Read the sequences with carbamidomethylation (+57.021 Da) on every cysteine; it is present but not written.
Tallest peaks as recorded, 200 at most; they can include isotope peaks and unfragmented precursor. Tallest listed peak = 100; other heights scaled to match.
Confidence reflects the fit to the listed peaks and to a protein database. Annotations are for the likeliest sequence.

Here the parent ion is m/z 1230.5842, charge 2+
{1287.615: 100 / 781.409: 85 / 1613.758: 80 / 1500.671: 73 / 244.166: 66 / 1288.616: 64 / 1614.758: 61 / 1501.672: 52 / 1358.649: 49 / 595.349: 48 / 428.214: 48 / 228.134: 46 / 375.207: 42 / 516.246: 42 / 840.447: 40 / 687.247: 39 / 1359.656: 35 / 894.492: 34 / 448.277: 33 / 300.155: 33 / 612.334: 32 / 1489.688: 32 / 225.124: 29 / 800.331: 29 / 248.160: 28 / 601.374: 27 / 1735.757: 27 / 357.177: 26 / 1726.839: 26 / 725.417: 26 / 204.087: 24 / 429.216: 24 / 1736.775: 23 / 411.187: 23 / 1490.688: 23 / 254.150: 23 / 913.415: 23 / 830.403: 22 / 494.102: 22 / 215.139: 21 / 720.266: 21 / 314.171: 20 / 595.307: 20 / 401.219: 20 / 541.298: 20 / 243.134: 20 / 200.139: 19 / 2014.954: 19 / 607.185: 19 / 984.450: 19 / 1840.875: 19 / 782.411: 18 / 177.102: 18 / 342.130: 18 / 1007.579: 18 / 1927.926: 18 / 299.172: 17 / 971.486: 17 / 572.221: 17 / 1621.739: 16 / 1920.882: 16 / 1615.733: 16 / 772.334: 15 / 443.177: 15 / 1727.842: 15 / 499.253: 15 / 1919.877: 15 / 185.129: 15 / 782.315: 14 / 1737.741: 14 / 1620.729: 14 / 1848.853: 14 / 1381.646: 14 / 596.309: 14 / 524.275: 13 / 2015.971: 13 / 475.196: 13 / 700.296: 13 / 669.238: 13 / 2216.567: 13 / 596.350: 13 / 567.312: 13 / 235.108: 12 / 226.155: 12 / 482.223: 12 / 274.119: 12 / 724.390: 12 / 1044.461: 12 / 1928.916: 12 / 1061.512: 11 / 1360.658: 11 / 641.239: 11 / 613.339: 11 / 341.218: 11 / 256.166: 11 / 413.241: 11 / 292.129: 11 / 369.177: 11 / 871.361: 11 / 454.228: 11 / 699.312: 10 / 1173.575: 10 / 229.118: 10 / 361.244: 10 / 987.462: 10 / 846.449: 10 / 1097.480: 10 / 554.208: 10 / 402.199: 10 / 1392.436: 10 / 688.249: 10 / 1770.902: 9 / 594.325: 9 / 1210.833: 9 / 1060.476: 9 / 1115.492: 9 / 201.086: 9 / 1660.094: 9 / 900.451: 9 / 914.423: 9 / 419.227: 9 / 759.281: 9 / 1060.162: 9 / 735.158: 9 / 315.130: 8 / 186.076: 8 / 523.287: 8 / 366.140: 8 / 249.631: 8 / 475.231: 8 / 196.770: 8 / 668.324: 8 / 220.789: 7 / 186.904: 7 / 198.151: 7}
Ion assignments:
  200.139 a2
  226.155 y2-18
  228.134 b2
  244.166 y2
  256.166 int(ALA)
  300.155 int(ALD)
  314.171 int(LEA)
  342.130 int(PED)
  357.177 b3
  375.207 y3
  411.187 b4-17
  413.241 int(LALD)
  428.214 b4
  429.216 b4 isotope
  443.177 int(PEDT)
  523.287 b5-18
  524.275 b5-17
  541.298 b5
  572.221 int(PEDTE)
  594.325 b6-18
  595.307 b6-17
  596.309 b6-17 isotope
  601.374 y5
  612.334 b6
  613.339 b6 isotope
  687.247 int(PEDTED)
  688.249 int(PEDTED) isotope
  725.417 b7
  840.447 b8
  971.486 b9
  1061.512 y9
  1173.575 b11
  1287.615 y11
  1288.616 y11 isotope
  1358.649 y12
  1359.656 y12 isotope
  1360.658 y12 2nd isotope
  1381.646 b13-18
  1489.688 y13
  1490.688 y13 isotope
  1615.733 b15
  1620.729 y14
  1621.739 y14 isotope
  1735.757 y15
  1848.853 y16
  1919.877 y17
  1920.882 y17 isotope
  2014.954 y18-18
  2015.971 y18-18 isotope
Assignment: NLEALALDMMAPEDTEDLIMPK
Conf.: firm, 99%
Mods: none
Precursor error: -3.9 ppm
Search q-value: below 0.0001
From protein: DNA helicase (XRCC6, E6ZGL6)
Position in protein: 501-522
Taxon: Dicentrarchus labrax
Precursor neutral mass: 2459.154 Da
Residues whose order the peaks leave open: N1-L2, P12-E13, D14-T15, E16-D17, P21-K22

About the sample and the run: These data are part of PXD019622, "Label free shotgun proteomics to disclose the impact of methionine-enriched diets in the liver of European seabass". Taxon: Dicentrarchus labrax. Recorded for this sample: material: liver; time: 85 days of feeding. The enzyme used for digestion was trypsin. Recorded on Q Exactive.